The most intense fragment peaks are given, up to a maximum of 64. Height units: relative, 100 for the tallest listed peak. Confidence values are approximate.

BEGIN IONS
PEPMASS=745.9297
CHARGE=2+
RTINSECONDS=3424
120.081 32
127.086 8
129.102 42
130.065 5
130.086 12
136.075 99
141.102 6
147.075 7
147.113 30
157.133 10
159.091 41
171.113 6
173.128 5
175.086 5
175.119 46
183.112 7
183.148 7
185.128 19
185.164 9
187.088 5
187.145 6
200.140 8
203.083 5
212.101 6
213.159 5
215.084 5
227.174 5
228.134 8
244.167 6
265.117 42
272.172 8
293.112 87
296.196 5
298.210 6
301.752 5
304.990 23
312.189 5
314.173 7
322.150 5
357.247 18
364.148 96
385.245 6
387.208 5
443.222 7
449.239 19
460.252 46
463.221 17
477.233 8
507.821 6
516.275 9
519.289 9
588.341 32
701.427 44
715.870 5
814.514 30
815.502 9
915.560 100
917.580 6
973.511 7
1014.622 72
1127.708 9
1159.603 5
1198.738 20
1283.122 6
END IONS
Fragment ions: 136.08 imm(Y); 157.13 internal AI-CO; 175.12 y1; 185.13 internal AI; 185.16 internal IV-CO; 213.16 internal IV; 227.17 internal IL; 265.12 a2; 293.11 b2; 314.17 internal EAI; 364.15 b3; 385.25 internal AIVT; 443.22 y4-NH3; 449.24 a4; 460.25 y4; 477.23 b4; 507.82 y9++; 588.34 y5; 701.43 y6; 814.51 y7; 915.56 y8; 1014.62 y9; 1127.71 y10; 1198.74 y11
Leading candidate: YEAIVTILKPSTR
Reliability: 0.99
Runners-up: none found
Modified residues: none; Error: -3.7 ppm; Intensity explained: 66%; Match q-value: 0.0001; Observed mass: 1489.845 Da

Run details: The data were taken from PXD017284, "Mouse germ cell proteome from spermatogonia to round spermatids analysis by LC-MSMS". The sample was prepared from Mus musculus. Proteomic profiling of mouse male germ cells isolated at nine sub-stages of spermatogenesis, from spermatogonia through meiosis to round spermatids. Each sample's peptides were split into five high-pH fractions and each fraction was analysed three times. The sample: material: male germ cells; fraction: fraction 5. The peptides come from proteins digested with trypsin. Mass spectrometer: Q Exactive HF. Fragmentation method: HCD.